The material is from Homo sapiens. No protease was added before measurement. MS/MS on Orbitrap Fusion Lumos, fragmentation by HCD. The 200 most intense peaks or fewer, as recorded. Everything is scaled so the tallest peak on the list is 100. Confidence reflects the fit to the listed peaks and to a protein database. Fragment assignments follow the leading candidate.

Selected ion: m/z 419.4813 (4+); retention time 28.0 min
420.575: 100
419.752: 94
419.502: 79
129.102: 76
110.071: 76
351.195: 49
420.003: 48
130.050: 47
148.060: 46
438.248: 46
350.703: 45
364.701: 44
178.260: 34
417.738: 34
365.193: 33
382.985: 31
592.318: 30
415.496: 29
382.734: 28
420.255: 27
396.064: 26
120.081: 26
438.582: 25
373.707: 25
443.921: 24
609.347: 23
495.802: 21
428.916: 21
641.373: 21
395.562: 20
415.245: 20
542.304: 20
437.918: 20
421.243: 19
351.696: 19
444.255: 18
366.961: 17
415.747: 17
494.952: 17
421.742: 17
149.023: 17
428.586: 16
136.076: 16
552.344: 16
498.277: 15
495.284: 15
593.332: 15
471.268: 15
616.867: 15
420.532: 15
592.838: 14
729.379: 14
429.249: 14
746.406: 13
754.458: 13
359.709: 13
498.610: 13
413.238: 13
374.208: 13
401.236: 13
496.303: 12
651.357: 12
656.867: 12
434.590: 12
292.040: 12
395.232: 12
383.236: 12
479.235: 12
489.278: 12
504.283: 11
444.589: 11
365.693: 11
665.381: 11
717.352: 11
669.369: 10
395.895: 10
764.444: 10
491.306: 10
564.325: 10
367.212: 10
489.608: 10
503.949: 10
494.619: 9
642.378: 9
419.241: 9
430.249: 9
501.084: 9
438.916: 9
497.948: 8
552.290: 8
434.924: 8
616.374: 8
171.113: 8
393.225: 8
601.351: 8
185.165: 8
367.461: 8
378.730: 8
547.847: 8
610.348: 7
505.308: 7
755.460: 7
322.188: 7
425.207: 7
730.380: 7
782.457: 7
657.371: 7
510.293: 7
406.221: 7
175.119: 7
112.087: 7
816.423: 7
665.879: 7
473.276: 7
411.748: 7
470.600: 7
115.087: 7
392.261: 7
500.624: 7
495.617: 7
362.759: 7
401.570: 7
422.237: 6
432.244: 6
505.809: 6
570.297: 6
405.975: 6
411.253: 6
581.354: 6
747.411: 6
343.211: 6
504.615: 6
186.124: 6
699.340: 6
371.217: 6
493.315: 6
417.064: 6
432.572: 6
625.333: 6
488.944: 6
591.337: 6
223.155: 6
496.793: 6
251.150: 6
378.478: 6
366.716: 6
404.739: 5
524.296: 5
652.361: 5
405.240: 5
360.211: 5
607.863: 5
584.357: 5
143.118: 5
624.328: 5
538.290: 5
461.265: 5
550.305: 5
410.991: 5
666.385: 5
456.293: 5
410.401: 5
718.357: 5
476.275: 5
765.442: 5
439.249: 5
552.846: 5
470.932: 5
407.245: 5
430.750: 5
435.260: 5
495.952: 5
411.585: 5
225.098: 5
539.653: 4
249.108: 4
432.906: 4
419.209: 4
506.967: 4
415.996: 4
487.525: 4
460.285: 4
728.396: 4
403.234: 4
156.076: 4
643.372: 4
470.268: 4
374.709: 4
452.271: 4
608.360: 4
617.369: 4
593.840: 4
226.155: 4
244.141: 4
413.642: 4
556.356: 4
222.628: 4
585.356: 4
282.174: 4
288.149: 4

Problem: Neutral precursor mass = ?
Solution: First m/z − 1.00728, then × 4: 1673.896 Da.

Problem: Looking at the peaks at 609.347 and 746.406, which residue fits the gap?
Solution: The spacing of 137.059 matches histidine (H), whose residue mass is 137.059.

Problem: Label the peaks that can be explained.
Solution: 148.060 -> y1 +E | 249.108 -> y2 +T | 717.352 -> y6 | 816.423 -> y7 +V | 609.347 -> b5 | 746.406 -> b6 +H | 373.707 -> b6²⁺ | 601.351 -> b10²⁺ | 401.236 -> b10³⁺ | 665.381 -> b11²⁺ +Q | 443.921 -> b11³⁺ | 476.275 -> b12³⁺ +P | 130.050 -> y1-H2O | 699.340 -> y6-H2O | 365.193 -> b3-NH3 | 479.235 -> b4-NH3 | 591.337 -> b5-H2O | 592.318 -> b5-NH3 | 728.396 -> b6-H2O | 729.379 -> b6-NH3 | 364.701 -> b6-H2O²⁺ | 421.243 -> b7-H2O²⁺ | 471.268 -> b8-NH3²⁺ | 592.838 -> b10-NH3²⁺ | 656.867 -> b11-NH3²⁺ | 581.354 -> a5 | 343.211 -> int. VSR | 456.293 -> int. LVSR | 110.071 -> Imm-H | 112.087 -> Imm-R-NH3 | 374.208 -> b6²⁺ M+1 | 374.709 -> b6²⁺ M+2 | 401.570 -> b10³⁺ M+1 | 421.742 -> b7-H2O²⁺ M+1 | 444.255 -> b11³⁺ M+1 | 444.589 -> b11³⁺ M+2 | 610.348 -> b5 M+1 | 657.371 -> b11-NH3²⁺ M+1 | 665.879 -> b11²⁺ M+1 | 666.385 -> b11²⁺ M+2 | 718.357 -> y6 M+1 | 730.380 -> b6-NH3 M+1 | 747.411 -> b6 M+1

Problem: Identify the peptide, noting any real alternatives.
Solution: QPRNLHLVSRQPTE
P(correct): 99%

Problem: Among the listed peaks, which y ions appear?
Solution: y1, y2, y6 and y7.

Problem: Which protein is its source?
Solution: Tyrosine-protein kinase receptor UFO (AXL, P30530), residues 227 to 240.

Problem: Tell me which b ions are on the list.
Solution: b5, b6, b10, b11 and b12.

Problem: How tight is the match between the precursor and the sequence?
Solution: Against the calculated m/z of 419.4813, the error is 0.0 ppm.